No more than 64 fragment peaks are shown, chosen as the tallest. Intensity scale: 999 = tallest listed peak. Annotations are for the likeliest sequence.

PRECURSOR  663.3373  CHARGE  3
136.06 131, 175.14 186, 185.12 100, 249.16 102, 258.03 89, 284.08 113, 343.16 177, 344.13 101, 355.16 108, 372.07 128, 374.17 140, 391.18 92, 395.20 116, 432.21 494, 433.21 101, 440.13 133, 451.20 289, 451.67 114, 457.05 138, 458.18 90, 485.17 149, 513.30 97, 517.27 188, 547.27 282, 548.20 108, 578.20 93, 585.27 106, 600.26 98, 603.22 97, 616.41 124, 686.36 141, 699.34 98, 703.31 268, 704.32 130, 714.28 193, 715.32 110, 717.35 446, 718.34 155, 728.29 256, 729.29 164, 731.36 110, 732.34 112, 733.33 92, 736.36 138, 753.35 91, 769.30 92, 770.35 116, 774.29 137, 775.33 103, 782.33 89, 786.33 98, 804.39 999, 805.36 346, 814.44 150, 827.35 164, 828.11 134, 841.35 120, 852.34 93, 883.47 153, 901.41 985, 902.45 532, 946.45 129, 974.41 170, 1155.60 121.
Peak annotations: 136.06 (imm. Y); 175.14 (y1+); 432.21 (y4+); 433.21 (y4+ isotope); 451.20 (y9++); 485.17 (b4-H2O+); 547.27 (y5+); 548.20 (y5+ isotope); 600.26 (b5-NH3+); 686.36 (y13++); 699.34 (y7-H2O+); 714.28 (b6-H2O+); 715.32 (b6-H2O+ isotope); 717.35 (y7+); 718.34 (y7+ isotope); 732.34 (b6+); 804.39 (y8+); 805.36 (y8+ isotope); 827.35 (b7-H2O+); 883.47 (y9-H2O+); 901.41 (y9+); 902.45 (y9+ isotope); 946.45 (a8+); 974.41 (b8+)
Sequence: EPYLNDLELPSGLDSGLR
Conf.: firm
Precursor error: +0.1 ppm | Backbone bonds with an ion: 9 of 17 | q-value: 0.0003 | From protein: Carbohydrate-selective porin OprB (Tery_1234, Q116J0) | Location: 571-588 | Neutral mass: 1986.990 Da | Stretches of unproven order: E1-N5, L7-E8, G12-L13, S15-L17

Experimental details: The analysed material came from Trichodesmium erythraeum IMS101. Sample conditions: strain: IMS101. enzyme=trypsin. Mass spectrometer: Orbitrap Fusion. Expect fragment mass errors of up to 0.5 m/z.